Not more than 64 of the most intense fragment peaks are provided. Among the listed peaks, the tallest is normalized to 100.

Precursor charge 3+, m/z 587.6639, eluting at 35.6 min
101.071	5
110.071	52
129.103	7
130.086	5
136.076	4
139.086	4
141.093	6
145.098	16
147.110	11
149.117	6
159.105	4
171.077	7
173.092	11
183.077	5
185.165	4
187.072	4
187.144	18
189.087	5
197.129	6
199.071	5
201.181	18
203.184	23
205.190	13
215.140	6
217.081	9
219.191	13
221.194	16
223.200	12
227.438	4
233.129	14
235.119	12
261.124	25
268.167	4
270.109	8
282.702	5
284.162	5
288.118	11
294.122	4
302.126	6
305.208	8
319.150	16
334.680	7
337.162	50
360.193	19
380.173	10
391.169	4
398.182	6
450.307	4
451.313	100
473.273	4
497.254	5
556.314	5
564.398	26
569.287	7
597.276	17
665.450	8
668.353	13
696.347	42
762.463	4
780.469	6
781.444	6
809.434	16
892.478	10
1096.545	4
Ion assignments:
y1 451.313
y2 564.398
y2++ 282.702
y3 665.450
y4 780.469
y11++ 781.444
b3 337.162
b5 597.276
b6 696.347
b7 809.434
b10 1096.545
y4-H2O 762.463
b2-NH3 183.077
b3-H2O 319.150
b8-H2O 892.478
a6 668.353
int. TA-CO 145.098
int. TA 173.092
int. AD 187.072
int. LT-CO 187.144
int. DT-CO 189.087
int. LT-H2O 197.129
int. DT-H2O 199.071
int. LT 215.140
int. DT 217.081
int. PY-CO 233.129
int. HP 235.119
int. PY 261.124
int. TAD-H2O 270.109
int. TAD 288.118
int. PYV 360.193
int. HPY 398.182
int. PYVL 473.273
imm. Q 101.071
imm. H 110.071
imm. Y 136.076
Hits: {"AQHPYVLTADTLK[iTRAQ8plex]": "99%"}
Formula: C73[13C]7H129N20[15N]O23
Intensity explained: 72%
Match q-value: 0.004
Measured neutral mass: 1759.970 Da
Order not shown by the fragments: A1-Q2, P4-Y5, T8-A9

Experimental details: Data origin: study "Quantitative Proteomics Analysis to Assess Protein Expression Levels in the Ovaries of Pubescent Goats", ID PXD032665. The sample analysed here came from Capra hircus. Sample details: strain: Anhui white goat; material: ovary; itraq mix: prepubertal and pubertal ovaries. Proteins were cut into peptides with trypsin. For these measurements the instrument was Q Exactive HF.